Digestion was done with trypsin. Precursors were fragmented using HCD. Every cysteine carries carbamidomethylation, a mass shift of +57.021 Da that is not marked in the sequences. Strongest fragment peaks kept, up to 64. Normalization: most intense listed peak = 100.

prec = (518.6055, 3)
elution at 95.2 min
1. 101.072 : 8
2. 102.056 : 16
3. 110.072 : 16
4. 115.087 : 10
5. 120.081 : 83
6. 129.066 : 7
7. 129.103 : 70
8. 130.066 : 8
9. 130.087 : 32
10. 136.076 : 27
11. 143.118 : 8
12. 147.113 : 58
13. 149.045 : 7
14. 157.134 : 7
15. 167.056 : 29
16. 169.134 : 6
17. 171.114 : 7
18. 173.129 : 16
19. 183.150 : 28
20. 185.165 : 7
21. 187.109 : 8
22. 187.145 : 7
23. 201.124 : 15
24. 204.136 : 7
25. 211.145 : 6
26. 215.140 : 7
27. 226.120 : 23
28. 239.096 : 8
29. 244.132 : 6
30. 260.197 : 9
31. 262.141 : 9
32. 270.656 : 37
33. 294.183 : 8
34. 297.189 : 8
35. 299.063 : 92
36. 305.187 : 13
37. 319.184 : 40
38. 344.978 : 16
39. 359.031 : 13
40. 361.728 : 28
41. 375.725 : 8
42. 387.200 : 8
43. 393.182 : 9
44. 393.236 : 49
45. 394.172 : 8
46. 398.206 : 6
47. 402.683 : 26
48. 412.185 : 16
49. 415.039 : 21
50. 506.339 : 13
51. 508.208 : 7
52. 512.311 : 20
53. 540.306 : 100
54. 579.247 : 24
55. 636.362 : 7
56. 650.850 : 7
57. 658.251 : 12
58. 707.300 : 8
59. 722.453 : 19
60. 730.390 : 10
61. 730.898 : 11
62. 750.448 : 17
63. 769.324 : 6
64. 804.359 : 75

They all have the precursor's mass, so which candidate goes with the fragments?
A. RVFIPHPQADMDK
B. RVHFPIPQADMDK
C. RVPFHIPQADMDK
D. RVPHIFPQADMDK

B, peptide RVHFPIPQADMDK. Totals of matched b and y ions: 10 for A, 14 for B, 11 for C and 10 for D.

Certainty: 0.99
Peaks accounted for:
  147.113 y1
  262.141 y2
  393.182 y3
  508.208 y4
  579.247 y5
  707.300 y6
  804.359 y7
  402.683 y7(2+)
  393.236 b3
  540.306 b4
  270.656 b4(2+)
  319.184 b5(2+)
  750.448 b6
  375.725 b6(2+)
  129.103 y1-H2O
  130.087 y1-NH3
  244.132 y2-H2O
  394.172 y7-NH3(2+)
  512.311 a4
  722.453 a6
  183.150 PI-CO internal
  211.145 PI internal
  226.120 PQ internal
  412.185 PQAD internal
  658.251 PQADMD internal
  101.072 immonium Q
  110.072 immonium H
  120.081 immonium F